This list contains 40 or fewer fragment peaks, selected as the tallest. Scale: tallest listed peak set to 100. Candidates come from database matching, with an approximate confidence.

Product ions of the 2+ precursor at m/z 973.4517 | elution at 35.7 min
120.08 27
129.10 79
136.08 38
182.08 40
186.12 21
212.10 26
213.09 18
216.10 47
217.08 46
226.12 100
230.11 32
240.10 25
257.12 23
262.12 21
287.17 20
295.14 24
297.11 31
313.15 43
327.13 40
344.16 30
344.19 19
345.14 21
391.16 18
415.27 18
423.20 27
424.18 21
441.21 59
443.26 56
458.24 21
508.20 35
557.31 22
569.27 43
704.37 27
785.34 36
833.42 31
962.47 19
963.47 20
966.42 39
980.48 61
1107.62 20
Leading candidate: TGKGVNFEFPQSQQTDY (confidence 99%)
Modifications: none | Theoretical neutral mass: 1944.8854 Da | Precursor error: +1.8 ppm | Matched intensity: 60% | Protein: 40S ribosomal protein S7 (AA0117_g4813, A0A177DCQ1) | Residues: 187-203 | Cleavage: one end was not made by the enzyme | Order taken from the database: T1-K3, P10-T15
Assignments: y1 182.08 | y2 297.11 | y8 966.42 | b3 287.17 | b4 344.19 | b5 443.26 | b6 557.31 | b7 704.37 | b8 833.42 | b9 980.48 | y4-18 508.20 | b9-18 962.47 | b9-17 963.47 | a5 415.27 | int. PQS-18 295.14 | int. PQS 313.15 | int. QTD-18 327.13 | int. QSQ 344.16 | int. QTD 345.14 | int. NFE 391.16 | int. FEF 424.18 | int. PQSQ 441.21 | int. PQSQQ 569.27 | imm. F 120.08 | imm. Y 136.08

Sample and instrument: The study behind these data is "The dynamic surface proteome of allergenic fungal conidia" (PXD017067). Experimental condition: organism: Alternaria alternata; material: resting conidia. The protease used was trypsin. The experiment used Q Exactive as its mass spectrometer.